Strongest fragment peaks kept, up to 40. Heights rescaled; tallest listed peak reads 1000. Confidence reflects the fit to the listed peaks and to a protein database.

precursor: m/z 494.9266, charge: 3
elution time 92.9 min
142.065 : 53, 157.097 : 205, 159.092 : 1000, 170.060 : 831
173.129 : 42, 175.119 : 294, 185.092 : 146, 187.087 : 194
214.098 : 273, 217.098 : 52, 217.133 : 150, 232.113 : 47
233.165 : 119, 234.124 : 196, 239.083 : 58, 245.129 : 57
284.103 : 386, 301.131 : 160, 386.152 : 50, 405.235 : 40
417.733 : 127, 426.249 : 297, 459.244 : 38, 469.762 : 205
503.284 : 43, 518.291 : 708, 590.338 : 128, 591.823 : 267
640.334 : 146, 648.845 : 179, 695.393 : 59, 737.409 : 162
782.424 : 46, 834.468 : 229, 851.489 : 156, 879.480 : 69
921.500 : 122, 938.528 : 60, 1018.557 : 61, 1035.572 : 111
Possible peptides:
#1 WNFPSPFYRLR | near certain
Modified residues: none
Mass error: +0.8 ppm
Explained intensity: 71%
Bond coverage: 6 of 10
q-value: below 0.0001
Source protein: Tartrate-resistant acid phosphatase type 5 (ACP5, F6WFF6)
Neutral mass: 1481.758 Da
Order not shown by the fragments: P6-L10
Peak annotations: {"157.097": "int PS-CO", "159.092": "Imm-W", "175.119": "y1", "185.092": "int PS", "217.133": "int FP-CO", "245.129": "int FP", "284.103": "b2-NH3", "301.131": "b2", "417.733": "y6-NH3(2+)", "426.249": "y6(2+)", "469.762": "y7(2+)", "518.291": "y8(2+)", "590.338": "y4-NH3", "591.823": "y9(2+)", "640.334": "y10-NH3(2+)", "648.845": "y10(2+)", "737.409": "y5-NH3", "834.468": "y6-NH3", "851.489": "y6", "921.500": "y7-NH3", "938.528": "y7", "1018.557": "y8-NH3", "1035.572": "y8"}

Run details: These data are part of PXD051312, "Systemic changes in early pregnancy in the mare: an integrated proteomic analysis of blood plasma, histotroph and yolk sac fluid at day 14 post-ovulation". Organism of origin: Equus caballus. The study examines systemic proteome changes in early equine pregnancy by comparing blood plasma from pregnant and non-pregnant Thoroughbred mares at day 14 after ovulation. Plasma results were aligned with proteomes of uterine fluid (histotroph) and conceptus yolk sac fluid from 14-day pregnant mares. Peptides were generated by digestion with trypsin. Fragmented by HCD.